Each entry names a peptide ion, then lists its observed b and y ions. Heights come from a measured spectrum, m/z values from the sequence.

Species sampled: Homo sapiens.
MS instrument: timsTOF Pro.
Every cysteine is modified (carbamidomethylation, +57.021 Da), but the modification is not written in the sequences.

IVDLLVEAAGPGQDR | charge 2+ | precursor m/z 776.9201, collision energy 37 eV
• 629.3002 100 "y6"
• 999.4854 92 "y10"
• 900.4170 76 "y9"
• 554.3548 70 "b5"
• 441.2708 57 "b4"
• 1112.5695 51 "y11"
• 328.1867 44 "b3"
• 1340.6804 44 "y13"
• 572.2787 38 "y5"
• 700.3373 37 "y7"
• 771.3744 31 "y8"
• 924.5400 30 "b9"
• 981.5615 23 "b10"

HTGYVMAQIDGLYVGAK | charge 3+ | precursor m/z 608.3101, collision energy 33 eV
• 689.3076 100 "b6"
• 558.2671 59 "b5"
• 822.4356 50 "y8"
• 888.4033 43 "b8"
• 501.2473 41 "b9^2"
• 935.5197 37 "y9"
• 459.1987 36 "b4"
• 218.1499 35 "y2"
• 760.3447 33 "b7"
• 707.4086 32 "y7"
• 275.1714 28 "y3"
• 537.3031 26 "y5"
• 558.7607 25 "b10^2"
• 764.3974 24 "y14^2"
• 803.3901 23 "b15^2"
• 633.3315 22 "y12^2"
• 587.2715 20 "b11^2"
• 374.2398 19 "y4"
• 1134.6154 16 "y11"
• 650.3872 15 "y6"
• 1116.5143 12 "b10"
• 1001.4873 12 "b9"
• 1063.5782 11 "y10"

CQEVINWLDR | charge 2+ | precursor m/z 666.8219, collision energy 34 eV
• 816.4363 100 "y6"
• 418.1391 90 "b3"
• 915.5047 83 "y7"
• 289.0965 80 "b2"
• 703.3522 77 "y5"
• 589.3093 76 "y4"
• 1044.5472 71 "y8"
• 403.2299 55 "y3"
• 517.2075 40 "b4"

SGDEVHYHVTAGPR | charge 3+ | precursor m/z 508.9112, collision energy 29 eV
• 737.4053 100 "y7"
• 633.3229 70 "y11^2"
• 568.8016 67 "y10^2"
• 788.3210 59 "b7"
• 501.2780 53 "y5"
• 389.1303 52 "b4"
• 690.8364 52 "y12^2"
• 519.2674 47 "y9^2"
• 400.2303 46 "y4"
• 719.3471 45 "y13^2"
• 600.3464 42 "y6"
• 369.2063 42 "y7^2"
• 625.2576 38 "b6"
• 463.1936 38 "b8^2"
• 1037.5276 37 "y9"
• 900.4686 28 "y8"
• 1136.5959 20 "y10"
• 925.3799 4 "b8"

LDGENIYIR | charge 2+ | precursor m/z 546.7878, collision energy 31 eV
• 678.3933 100 "y5"
• 979.4843 87 "y8"
• 807.4359 82 "y6"
• 564.3504 79 "y4"
• 451.2664 78 "y3"
• 864.4574 67 "y7"

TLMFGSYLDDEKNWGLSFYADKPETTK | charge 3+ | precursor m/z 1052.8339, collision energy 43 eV
• 703.3985 100 "y6"
• 1052.5259 72 "y9"
• 1260.6001 65 "y21^2"
• 1304.1161 62 "y22^2"
• 913.4488 58 "b8"
• 935.9376 55 "b16^2"
• 1134.5195 52 "b19^2"
• 1179.0685 48 "y20^2"
• 349.2082 42 "y3"
• 1199.5942 36 "y10"
• 493.2479 12 "b4"

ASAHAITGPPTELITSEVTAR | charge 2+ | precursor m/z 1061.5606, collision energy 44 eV
• 709.3628 100 "b8"
• 652.3413 85 "b7"
• 551.2936 82 "b6"
• 763.3945 69 "y7"
• 1571.8275 54 "y15"
• 1413.7584 36 "y13"
• 1219.6528 9 "y11"

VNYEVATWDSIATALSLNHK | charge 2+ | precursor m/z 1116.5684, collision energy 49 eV
• 1154.6528 100 "y11"
• 711.4148 88 "y6"
• 1455.7590 86 "y13"
• 377.1819 80 "b3"
• 511.2987 79 "y4"
• 598.3307 79 "y5"
• 954.5367 70 "y9"
• 398.2146 69 "y3"
• 883.4996 65 "y8"
• 676.3301 59 "b6"
• 605.2930 53 "b5"
• 506.2245 51 "b4"
• 782.4519 50 "y7"
• 1627.8439 48 "y15"
• 777.3777 45 "b7"
• 1269.6797 43 "y12"

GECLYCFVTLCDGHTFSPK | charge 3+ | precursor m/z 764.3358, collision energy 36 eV
• 347.1020 100 "b3"
• 972.9528 93 "y16^2"
• 460.1860 85 "b4"
• 1052.9681 85 "y17^2"
• 834.8791 79 "y14^2"
• 716.3726 76 "y6"
• 331.1976 69 "y3"
• 1048.4517 69 "y9"
• 681.3295 67 "y12^2"
• 631.7953 66 "y11^2"
• 916.4108 65 "y15^2"
• 524.7295 63 "y9^2"
• 754.8638 56 "y13^2"
• 783.2800 51 "b6"
• 1262.5834 47 "y11"
• 579.3137 46 "y5"
• 623.2494 43 "b5"
• 888.4210 42 "y8"
• 773.3940 41 "y7"
• 1161.5358 39 "y10"
• 1361.6519 19 "y12"

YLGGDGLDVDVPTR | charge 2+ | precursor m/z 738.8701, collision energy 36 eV
• 801.4101 100 "y7"
• 373.2194 84 "y3"
• 506.2245 58 "b5"
• 791.3570 58 "b8"
• 587.3148 54 "y5"
• 971.5156 52 "y9"
• 1086.5426 40 "y10"
• 914.4942 38 "y8"
• 686.3832 35 "y6"
• 472.2878 34 "y4"
• 1201.5735 34 "b12"
• 890.4254 32 "b9"
• 1200.5854 16 "y12"
• 1143.5641 7 "y11"